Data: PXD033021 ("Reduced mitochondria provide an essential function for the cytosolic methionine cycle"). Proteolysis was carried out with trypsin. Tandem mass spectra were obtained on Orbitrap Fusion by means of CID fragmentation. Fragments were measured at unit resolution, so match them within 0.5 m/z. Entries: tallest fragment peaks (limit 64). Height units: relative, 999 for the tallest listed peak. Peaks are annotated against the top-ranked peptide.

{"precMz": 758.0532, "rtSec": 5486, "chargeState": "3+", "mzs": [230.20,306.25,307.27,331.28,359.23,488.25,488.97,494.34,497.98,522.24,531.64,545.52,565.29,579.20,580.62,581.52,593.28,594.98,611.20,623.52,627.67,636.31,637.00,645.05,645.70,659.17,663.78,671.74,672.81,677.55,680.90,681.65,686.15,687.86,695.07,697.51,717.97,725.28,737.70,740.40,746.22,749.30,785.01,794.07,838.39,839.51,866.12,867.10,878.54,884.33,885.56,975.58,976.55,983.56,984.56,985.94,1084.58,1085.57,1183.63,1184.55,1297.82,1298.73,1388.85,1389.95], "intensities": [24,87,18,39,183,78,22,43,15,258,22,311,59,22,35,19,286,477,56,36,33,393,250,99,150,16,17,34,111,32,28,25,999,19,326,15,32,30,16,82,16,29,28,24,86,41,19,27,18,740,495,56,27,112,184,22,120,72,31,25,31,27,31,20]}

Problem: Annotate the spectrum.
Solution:
* 306.25 = y2
* 884.33 = y8
* 983.56 = y9
* 1084.58 = y10
* 1183.63 = y11
* 1297.82 = y12
* 717.97 = y13++
* 331.28 = b1
* 494.34 = b2
* 725.28 = b4
* 838.39 = b5
* 975.58 = b6
* 488.25 = b6++
* 545.52 = b7++
* 594.98 = b8++
* 645.70 = b9++
* 1388.85 = b10
* 695.07 = b10++
* 794.07 = b12++
* 785.01 = b12-H2O++
* 636.31 = b3-H2O or b9-H2O++
* 686.15 = y6 or b10-H2O++
* 839.51 = b5 13C
* 976.55 = b6 13C
* 1085.57 = y10 13C
* 1184.55 = y11 13C
* 1298.73 = y12 13C
* 1389.95 = b10 13C

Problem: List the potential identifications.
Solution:
1) (+229.16)-TYC(+57.02)ALHNVTVPTPAPDMR 0.99

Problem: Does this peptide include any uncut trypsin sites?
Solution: No missed sites.